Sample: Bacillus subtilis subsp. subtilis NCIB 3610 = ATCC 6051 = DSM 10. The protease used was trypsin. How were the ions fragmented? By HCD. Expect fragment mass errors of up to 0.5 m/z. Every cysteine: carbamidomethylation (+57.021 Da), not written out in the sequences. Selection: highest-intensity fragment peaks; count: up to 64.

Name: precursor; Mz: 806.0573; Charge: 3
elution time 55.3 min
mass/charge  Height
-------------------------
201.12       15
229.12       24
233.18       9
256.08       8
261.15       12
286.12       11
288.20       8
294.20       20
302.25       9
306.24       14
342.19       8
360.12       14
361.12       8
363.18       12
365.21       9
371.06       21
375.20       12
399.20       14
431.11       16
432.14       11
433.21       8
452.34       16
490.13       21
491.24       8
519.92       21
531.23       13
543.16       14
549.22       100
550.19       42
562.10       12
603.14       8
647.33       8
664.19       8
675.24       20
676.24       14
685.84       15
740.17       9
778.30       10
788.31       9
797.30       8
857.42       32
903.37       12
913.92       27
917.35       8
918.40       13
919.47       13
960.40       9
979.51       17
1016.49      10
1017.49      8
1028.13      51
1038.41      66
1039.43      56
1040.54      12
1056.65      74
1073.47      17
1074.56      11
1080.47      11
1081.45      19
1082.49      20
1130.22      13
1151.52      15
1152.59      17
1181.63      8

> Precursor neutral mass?
Computed: 2415.150 Da. Method: (m/z − 1.00728) × 3.

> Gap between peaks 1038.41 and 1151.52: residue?
Gap 113.11: leucine or isoleucine (L/I), residue mass 113.08.

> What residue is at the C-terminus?
Lysine, K.

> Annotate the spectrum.
294.20 -> y2, 365.21 -> y3, 452.34 -> y4, 549.22 -> y5, 664.19 -> y6, 778.30 -> y7, 1038.41 -> y9, 519.92 -> y9^2, 1151.52 -> y10, 913.92 -> y16^2, 306.24 -> b3, 363.18 -> b4, 531.23 -> y5-18, 550.19 -> y5 M+1

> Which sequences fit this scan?
1. TGFGPMLGGFHYLPYNDPSAFK, 99%